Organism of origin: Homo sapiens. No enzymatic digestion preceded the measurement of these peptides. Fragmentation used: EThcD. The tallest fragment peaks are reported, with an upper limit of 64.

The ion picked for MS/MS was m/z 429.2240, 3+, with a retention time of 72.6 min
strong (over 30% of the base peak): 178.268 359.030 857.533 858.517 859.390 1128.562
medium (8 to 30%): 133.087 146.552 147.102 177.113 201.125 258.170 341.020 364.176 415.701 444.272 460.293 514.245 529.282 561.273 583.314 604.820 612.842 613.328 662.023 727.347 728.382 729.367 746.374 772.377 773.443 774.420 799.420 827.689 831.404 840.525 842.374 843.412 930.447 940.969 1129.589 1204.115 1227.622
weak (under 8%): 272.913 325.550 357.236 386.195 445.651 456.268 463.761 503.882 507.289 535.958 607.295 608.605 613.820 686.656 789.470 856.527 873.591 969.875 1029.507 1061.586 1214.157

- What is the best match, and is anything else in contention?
  DIMHLTDSVVR
Conf.: almost certain, 99%
Could also be: none

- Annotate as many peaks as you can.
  {"201.125": "a2", "258.170": "z2", "357.236": "z3", "444.272": "z4", "460.293": "y4", "463.761": "y8(2+)", "514.245": "c4", "529.282": "y9(2+)", "728.382": "c6", "773.443": "z7", "843.412": "c7", "930.447": "c8", "1029.507": "c9"}